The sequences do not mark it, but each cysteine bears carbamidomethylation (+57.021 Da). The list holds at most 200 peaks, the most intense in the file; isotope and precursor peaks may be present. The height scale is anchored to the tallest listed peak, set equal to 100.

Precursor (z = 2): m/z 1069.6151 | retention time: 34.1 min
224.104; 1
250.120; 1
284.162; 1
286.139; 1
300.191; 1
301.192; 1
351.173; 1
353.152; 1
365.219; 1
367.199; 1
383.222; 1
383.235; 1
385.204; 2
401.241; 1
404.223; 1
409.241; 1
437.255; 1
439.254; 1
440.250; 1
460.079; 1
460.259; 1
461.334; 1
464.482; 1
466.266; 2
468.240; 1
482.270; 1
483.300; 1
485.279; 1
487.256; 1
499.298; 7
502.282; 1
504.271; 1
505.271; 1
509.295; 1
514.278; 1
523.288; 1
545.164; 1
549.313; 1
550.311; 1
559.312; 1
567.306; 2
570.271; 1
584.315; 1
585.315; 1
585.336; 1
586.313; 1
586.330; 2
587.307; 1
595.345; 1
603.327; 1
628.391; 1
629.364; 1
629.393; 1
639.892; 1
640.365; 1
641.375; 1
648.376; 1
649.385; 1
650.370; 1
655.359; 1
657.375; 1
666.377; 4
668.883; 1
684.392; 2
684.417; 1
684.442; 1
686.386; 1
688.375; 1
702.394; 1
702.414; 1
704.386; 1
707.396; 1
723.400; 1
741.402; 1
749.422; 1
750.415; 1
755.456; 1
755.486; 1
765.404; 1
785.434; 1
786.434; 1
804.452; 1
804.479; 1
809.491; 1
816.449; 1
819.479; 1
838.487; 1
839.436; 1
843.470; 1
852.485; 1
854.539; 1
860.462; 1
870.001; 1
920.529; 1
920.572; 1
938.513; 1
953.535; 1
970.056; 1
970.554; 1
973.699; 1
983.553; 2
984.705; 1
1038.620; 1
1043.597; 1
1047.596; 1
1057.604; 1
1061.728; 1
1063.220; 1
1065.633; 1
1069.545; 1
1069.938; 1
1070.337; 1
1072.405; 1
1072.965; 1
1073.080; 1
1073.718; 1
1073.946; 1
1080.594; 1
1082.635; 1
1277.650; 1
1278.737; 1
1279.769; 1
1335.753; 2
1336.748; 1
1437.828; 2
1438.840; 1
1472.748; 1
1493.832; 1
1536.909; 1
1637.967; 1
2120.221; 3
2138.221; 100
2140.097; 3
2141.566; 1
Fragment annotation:
2138.22 → parent
499.30 → y4
983.55 → y9
1335.75 → y13
684.39 → b7-H2O
1082.64 → y10
401.24 → b4
585.32 → b6-H2O
755.46 → y7
1336.75 → y13 13C
785.43 → b8-H2O
860.46 → b9
786.43 → b8-H2O 13C
639.89 → y12++
300.19 → b3
482.27 → y4-NH3
603.33 → b6
383.24 → b4-H2O
1278.74 → y12
684.42 → y6
702.41 → b7
502.28 → b5
1493.83 → b16-H2O
Call: TVVTTTVTGPVVEVAGKPQVR
Estimated confidence: fairly high, 90%
Mods: none; Formula: C94H164N26O30; Monoisotopic mass: 2137.2107 Da; Explained intensity: 64%; Protein match: Cell division protein DipM (dipM, A0A0H3C9Q9); Taxon: Caulobacter vibrioides; Observed mass: 2137.216 Da; Order not shown by the fragments: T1-V3, P10-V11, E13-V14, G16-K17, P18-R21

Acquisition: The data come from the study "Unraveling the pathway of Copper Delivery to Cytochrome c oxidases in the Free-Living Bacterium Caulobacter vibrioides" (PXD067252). Sample origin: Caulobacter vibrioides NA1000. Conditions of this sample: strain: NA1000; material: whole cells. The protease here was trypsin. The measurements were made on timsTOF Pro.